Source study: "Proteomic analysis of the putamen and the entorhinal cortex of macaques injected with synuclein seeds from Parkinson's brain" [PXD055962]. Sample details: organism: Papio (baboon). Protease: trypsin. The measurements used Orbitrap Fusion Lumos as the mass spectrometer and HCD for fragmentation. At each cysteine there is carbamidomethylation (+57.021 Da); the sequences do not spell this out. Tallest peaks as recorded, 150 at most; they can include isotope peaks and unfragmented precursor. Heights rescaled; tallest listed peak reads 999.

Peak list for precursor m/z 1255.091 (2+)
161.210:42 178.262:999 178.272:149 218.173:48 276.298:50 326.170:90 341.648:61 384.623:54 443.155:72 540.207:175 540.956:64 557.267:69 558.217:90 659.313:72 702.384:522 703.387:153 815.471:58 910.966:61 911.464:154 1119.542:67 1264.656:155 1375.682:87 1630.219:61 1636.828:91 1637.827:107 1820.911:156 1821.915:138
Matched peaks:
m/z 326.170: internal-PLD
m/z 443.155: b4-H2O
m/z 540.207: b5-H2O
m/z 557.267: internal-PSPFQ
m/z 558.217: b5
m/z 702.384: y6
m/z 703.387: y6 13C
m/z 815.471: y7
m/z 910.966: y17(2+)
m/z 1264.656: y12
m/z 1375.682: y13-NH3
m/z 1636.828: y15
m/z 1637.827: y15 13C
m/z 1820.911: y17
m/z 1821.915: y17 13C
Proposed sequence: [Gln->pyro-Glu]-QFDSPMPSPFQGGSFTLPLDVMK
Estimated confidence: good, 90%
Molecular formula: C115H169N25O34S2
Intensity explained: 53%
Bond coverage: 6 of 22
Neutral mass: 2508.167 Da